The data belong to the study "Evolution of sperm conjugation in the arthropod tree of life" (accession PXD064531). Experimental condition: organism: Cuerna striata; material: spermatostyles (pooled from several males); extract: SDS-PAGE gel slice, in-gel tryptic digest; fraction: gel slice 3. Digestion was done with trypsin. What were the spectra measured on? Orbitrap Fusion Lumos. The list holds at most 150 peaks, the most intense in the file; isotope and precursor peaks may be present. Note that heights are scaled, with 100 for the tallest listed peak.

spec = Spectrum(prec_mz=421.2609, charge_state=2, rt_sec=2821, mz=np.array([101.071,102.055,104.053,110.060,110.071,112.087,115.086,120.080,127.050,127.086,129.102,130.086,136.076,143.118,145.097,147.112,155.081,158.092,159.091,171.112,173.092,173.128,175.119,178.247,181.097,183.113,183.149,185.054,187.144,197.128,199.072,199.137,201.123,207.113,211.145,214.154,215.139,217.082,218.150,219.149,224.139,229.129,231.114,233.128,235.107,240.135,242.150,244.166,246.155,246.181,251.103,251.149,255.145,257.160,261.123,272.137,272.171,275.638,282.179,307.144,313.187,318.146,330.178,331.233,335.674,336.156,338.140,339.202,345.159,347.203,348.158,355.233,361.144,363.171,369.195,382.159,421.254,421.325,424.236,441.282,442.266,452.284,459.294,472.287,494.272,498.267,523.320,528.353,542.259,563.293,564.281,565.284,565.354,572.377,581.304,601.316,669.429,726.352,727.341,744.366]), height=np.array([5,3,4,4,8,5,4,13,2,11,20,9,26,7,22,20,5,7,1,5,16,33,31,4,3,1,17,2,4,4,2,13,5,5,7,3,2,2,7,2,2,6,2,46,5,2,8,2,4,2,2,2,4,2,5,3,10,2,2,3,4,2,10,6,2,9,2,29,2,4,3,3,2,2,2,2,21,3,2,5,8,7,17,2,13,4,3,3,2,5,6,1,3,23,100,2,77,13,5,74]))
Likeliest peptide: ATPIQLAK
Confidence: confident, 99%
Mods: none
Chemical formula: C38H68N10O11
Error: +0.4 ppm
Cleavages seen: 6 of 7
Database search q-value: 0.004
Protein match: Acetyl-CoA hydrolase/transferase N-terminal domain-containing protein (g.36013, A0A1B6F135)
Residues: 78-85
Measured neutral mass: 840.507 Da
Peptide ends: one end was not made by the enzyme
Residues whose order the peaks leave open: A1-T2
Ions assigned:
imm Q 101.071
y1-18 129.102
y1-17 130.086
a2 145.097
y1 147.112
b2-18 155.081
b2 173.092
y2-17 201.123
y2 218.150
a3 242.150
internal-QLA 313.187
y3 331.233
internal-PIQ 339.202
internal-IQL 355.233
y4-18 441.282
y4-17 442.266
internal-PIQL 452.284
y4 459.294
internal-PIQLA 523.320
y5 572.377
y6 669.429